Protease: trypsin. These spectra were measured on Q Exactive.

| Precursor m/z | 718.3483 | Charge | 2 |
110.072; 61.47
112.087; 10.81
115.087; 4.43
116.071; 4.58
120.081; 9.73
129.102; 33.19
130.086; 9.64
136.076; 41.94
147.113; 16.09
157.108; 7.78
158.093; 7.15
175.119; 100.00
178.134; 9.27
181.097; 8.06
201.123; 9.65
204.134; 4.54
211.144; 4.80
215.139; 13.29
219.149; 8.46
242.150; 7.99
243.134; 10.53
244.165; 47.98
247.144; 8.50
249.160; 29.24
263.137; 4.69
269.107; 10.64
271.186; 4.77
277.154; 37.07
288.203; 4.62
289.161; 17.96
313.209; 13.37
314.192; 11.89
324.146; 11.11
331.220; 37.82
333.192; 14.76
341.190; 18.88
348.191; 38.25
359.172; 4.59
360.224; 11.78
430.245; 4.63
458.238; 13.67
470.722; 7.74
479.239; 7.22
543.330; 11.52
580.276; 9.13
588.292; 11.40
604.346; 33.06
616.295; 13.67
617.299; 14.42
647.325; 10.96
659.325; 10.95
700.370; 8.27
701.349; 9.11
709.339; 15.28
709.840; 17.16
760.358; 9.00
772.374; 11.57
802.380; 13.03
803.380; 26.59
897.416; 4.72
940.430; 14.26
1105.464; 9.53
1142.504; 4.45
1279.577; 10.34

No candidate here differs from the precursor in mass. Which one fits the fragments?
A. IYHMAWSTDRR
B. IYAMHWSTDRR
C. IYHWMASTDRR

Answer: B

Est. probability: 0.99
Peak identities: {"imm(H)": 110.072, "imm(R-NH3)": 112.087, "imm(Y)": 136.076, "y1-H2O": 157.108, "y1-NH3": 158.093, "y1": 175.119, "a2": 249.160, "internal-MH": 269.107, "b2": 277.154, "y2-H2O": 313.209, "y2-NH3": 314.192, "internal-HW": 324.146, "y2": 331.220, "b3": 348.191, "y7-NH3++": 470.722, "b4": 479.239, "y9++": 580.276, "a5": 588.292, "b5": 616.295, "y5-NH3": 617.299, "p-H2O++": 709.339, "p-NH3++": 709.840, "b6": 802.380, "y6-NH3": 803.380, "y7-NH3": 940.430, "b9": 1105.464, "y9-NH3": 1142.504}